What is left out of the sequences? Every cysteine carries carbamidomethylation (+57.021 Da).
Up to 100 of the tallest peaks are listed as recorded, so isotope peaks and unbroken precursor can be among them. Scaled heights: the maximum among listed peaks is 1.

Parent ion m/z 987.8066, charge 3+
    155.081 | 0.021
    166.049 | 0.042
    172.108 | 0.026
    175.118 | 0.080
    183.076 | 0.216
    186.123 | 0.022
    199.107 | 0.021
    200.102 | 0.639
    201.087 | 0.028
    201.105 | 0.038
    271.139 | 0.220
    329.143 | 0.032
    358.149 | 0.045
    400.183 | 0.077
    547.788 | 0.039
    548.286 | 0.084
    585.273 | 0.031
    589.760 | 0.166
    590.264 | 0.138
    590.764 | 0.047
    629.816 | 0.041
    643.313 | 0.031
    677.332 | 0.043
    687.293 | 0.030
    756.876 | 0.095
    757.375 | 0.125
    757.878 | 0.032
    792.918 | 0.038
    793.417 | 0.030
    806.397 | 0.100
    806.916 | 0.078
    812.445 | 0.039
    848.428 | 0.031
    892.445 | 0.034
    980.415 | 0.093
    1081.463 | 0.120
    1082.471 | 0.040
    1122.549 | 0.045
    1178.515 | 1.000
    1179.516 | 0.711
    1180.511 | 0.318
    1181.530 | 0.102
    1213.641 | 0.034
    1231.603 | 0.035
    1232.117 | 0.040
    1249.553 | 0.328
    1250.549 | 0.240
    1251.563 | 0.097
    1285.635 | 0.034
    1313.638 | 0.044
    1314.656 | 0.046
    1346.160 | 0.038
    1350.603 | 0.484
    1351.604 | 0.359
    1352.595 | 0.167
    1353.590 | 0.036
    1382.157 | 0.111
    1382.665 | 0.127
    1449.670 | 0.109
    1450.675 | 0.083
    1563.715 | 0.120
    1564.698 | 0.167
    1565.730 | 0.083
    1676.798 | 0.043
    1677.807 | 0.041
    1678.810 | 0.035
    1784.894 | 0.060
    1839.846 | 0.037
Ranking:
1. AQAETGEIKGHYLNVTAPTCE(+14.02)EMLER | very likely
2. AQAETGEIKGHYLNVTAPTCEE(+14.02)MLER | long shot
Same sequence; the site is what is uncertain.
PTMs: methylation on E21 | Molecular formula: C125H201N35O44S2 | Calculated mass: 2960.4008 Da | Precursor mass error: -1.0 ppm | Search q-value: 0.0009 | Residues the ladder does not order: A1-Q2, T5-E7, I8-H11, C20-E21, M23-E25
What each peak is, assuming the first: 172.108: a2 | 175.118: y1 | 183.076: b2-NH3 | 186.123: internal-KG | 199.107: internal-PT | 200.102: b2 | 201.087: internal-AE | 201.105: b2 13C | 271.139: b3 | 329.143: internal-QAE | 358.149: internal-GHY | 400.183: b4 | 548.286: y4 | 589.760: y9++ | 590.264: y9++ 13C | 590.764: y9++ 13C2 | 643.313: b12++ | 677.332: y5 | 687.293: b7 | 756.876: b14++ | 757.375: b14++ 13C | 757.878: b14++ 13C2 | 806.397: b15++ | 848.428: b16-NH3++ | 892.445: b17++ | 980.415: y7 | 1081.463: y8 | 1082.471: y8 13C | 1122.549: b11 | 1178.515: y9 | 1179.516: y9 13C | 1180.511: y9 13C2 | 1249.553: y10 | 1250.549: y10 13C | 1251.563: y10 13C2 | 1350.603: y11 | 1351.604: y11 13C | 1449.670: y12 | 1450.675: y12 13C | 1563.715: y13 | 1676.798: y14 | 1677.807: y14 13C | 1678.810: y14 13C2 | 1839.846: y15

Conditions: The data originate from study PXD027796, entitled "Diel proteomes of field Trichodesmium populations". The protein sample was treated with trypsin for digestion. Acquisition was done on Q Exactive HF.